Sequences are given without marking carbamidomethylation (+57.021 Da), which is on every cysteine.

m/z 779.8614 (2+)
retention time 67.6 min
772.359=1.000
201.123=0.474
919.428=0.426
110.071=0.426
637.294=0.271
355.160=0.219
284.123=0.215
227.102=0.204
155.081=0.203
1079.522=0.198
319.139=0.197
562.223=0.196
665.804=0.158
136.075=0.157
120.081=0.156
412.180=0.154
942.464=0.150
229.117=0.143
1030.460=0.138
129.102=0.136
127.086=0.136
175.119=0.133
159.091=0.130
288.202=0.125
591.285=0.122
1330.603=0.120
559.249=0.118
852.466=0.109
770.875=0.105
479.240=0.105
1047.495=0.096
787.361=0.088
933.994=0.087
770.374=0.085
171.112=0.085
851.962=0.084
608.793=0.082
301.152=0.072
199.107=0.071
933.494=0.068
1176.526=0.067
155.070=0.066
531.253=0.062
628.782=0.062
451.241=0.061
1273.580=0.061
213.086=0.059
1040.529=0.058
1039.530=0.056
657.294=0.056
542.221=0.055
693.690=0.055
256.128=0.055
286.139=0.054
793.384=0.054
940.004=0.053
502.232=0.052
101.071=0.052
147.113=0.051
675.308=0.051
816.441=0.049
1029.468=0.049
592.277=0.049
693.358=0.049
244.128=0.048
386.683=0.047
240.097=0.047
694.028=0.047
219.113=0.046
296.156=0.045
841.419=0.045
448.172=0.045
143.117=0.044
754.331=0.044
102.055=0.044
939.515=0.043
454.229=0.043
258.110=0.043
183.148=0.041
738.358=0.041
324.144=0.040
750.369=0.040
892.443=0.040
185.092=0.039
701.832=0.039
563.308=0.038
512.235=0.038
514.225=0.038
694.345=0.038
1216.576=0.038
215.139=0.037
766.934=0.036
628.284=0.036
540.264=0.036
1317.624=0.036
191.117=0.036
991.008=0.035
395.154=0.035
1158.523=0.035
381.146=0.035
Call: DIGPEQFPINEHY 0.99
Mods: none
Calculated mass: 1557.7100 Da
Explained intensity: 63%
Backbone bonds with an ion: 9 of 12
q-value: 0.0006
Protein: Ubiquitin carboxyl-terminal hydrolase 46 (USP46, P62068)
Location: 22-34
Precursor neutral mass: 1557.708 Da
Peak identities:
- y(6)+, 772.359
- a(2)+, 201.123
- y(7)+, 919.428
- H immonium, 110.071
- y(10)++, 637.294
- internal-PEQ, 355.160
- internal-GPE, 284.123
- internal-PE, 227.102
- internal-GP, 155.081
- y(2)+, 319.139
- y(4)+, 562.223
- y(11)++, 665.804
- Y immonium, 136.075
- F immonium, 120.081
- internal-GPEQ, 412.180
- b(2)+, 229.117
- y(8)-NH3+, 1030.460
- internal-GP-CO, 127.086
- internal-PINEH, 591.285
- y(11)+, 1330.603
- y(8)+, 1047.495
- b(7)+, 787.361
- internal-IG, 171.112
- internal-PE-CO, 199.107
- y(9)+, 1176.526
- y(10)-NH3++, 628.782
- y(10)+, 1273.580
- y(5)-H2O+, 657.294
- b(3)+, 286.139
- internal-PEQF, 502.232
- Q immonium, 101.071
- y(5)+, 675.308
- y(8)-H2O+, 1029.468
- y(6)++, 386.683
- internal-EQ-H2O, 240.097
- internal-IG-CO, 143.117
- E immonium, 102.055
- internal-PINE, 454.229
- internal-EQ, 258.110
- b(5)+, 512.235
- y(10)-H2O++, 628.284
- y(9)-H2O+, 1158.523

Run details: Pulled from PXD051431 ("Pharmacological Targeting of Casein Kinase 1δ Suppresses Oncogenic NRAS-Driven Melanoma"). Species of origin: Homo sapiens. Experimental condition: material: cells; treatment: bait: FLAG-S-USP46; extract: tandem affinity purification (anti-FLAG then S-protein). Peptides were generated by digestion with trypsin. Acquisition: HCD on Q Exactive.